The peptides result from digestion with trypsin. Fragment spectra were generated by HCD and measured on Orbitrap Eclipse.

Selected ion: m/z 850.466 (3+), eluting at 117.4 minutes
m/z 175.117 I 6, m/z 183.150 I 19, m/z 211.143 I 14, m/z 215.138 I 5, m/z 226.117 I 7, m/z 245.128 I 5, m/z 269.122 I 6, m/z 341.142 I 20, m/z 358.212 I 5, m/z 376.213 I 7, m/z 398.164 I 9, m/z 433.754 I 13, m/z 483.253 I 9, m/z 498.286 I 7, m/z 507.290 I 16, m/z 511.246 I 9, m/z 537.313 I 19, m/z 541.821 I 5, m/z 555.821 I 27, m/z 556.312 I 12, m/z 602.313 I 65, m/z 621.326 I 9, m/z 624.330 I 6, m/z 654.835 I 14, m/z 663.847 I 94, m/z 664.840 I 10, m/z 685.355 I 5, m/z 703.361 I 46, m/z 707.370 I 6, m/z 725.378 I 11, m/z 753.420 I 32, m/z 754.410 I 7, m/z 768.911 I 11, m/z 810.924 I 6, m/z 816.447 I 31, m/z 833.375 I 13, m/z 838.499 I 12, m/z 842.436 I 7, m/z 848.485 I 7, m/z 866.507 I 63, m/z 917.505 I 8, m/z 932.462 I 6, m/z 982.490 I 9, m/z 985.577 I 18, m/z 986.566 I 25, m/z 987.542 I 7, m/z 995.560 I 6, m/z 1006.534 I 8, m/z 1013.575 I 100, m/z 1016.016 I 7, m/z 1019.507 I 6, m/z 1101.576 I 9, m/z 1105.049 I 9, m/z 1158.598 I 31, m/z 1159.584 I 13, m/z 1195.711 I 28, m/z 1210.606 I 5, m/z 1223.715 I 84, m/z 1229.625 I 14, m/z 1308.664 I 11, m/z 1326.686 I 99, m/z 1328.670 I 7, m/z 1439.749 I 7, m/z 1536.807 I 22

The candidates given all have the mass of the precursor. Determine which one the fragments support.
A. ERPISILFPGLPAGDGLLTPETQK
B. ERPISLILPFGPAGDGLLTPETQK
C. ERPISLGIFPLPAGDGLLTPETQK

Selected: C, ERPISLGIFPLPAGDGLLTPETQK. Matching the b and y ions to the spectrum gives 13 for A, 11 for B and 21 for C.

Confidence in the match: 0.99
Ion assignments:
ion	m/z
y3 +TQK	376.21
y5 +PE	602.31
y6 +T	703.36
y7 +L	816.45
y9 +GL	986.57
y10 +D	1101.58
y11 +G	1158.60
y12 +A	1229.63
y13 +P	1326.69
y13^2+	663.85
y14 +L	1439.75
y15 +P	1536.81
y15^2+	768.91
y16^2+ +F	842.44
b7	753.42
b8 +I	866.51
b8^2+	433.75
b9 +F	1013.58
b9^2+	507.29
b10^2+ +P	555.82
b11 +L	1223.72
y3-H2O	358.21
y6-H2O	685.36
y13-H2O	1308.66
y13-H2O^2+	654.84
b2-NH3	269.12
b8-H2O	848.49
b9-H2O	995.56
b9-H2O^2+	498.29
a9	985.58
a11	1195.71
int(PI-CO)	183.15
int(PI)	211.14
int(LT)	215.14
int(PAG)	226.12
int(FP)	245.13
int(PAGD)	341.14
int(PAGDG)	398.16
int(PAGDGL)	511.25